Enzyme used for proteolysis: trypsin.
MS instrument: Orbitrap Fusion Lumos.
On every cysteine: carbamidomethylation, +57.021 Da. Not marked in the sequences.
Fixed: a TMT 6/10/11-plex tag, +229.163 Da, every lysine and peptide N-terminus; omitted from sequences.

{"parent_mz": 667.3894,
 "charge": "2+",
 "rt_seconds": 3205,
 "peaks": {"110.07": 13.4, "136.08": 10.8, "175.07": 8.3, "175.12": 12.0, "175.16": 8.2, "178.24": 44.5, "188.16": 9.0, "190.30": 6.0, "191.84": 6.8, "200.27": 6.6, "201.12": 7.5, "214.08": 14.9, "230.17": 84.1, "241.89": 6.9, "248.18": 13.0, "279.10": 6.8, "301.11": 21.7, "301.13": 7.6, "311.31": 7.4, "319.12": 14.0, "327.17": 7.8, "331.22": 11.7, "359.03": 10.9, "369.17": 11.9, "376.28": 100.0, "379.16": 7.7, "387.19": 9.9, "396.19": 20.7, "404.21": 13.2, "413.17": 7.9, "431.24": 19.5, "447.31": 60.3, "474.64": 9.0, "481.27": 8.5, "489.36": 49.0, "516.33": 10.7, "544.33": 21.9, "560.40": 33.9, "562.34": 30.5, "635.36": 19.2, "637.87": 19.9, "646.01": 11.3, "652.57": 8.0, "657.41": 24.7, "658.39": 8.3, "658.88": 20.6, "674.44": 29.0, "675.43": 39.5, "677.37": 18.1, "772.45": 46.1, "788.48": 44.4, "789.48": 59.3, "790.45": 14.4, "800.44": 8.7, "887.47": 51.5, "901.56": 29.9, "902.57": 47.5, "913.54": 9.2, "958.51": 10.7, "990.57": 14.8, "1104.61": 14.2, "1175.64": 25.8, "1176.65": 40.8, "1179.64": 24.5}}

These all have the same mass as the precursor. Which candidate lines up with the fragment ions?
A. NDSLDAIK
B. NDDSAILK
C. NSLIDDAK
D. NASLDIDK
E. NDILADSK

C, i.e. NSLIDDAK.

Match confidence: very high
Peak assignments: [(376.28, "y1+"), (447.31, "y2+"), (562.34, "y3+"), (677.37, "y4+"), (790.45, "y5+"), (990.57, "y7+"), (431.24, "b2+"), (544.33, "b3+"), (657.41, "b4+"), (772.45, "b5+"), (887.47, "b6+"), (958.51, "b7+"), (516.33, "a3+"), (658.39, "precursor-H2O++"), (658.88, "precursor-NH3++"), (230.17, "whole tag")]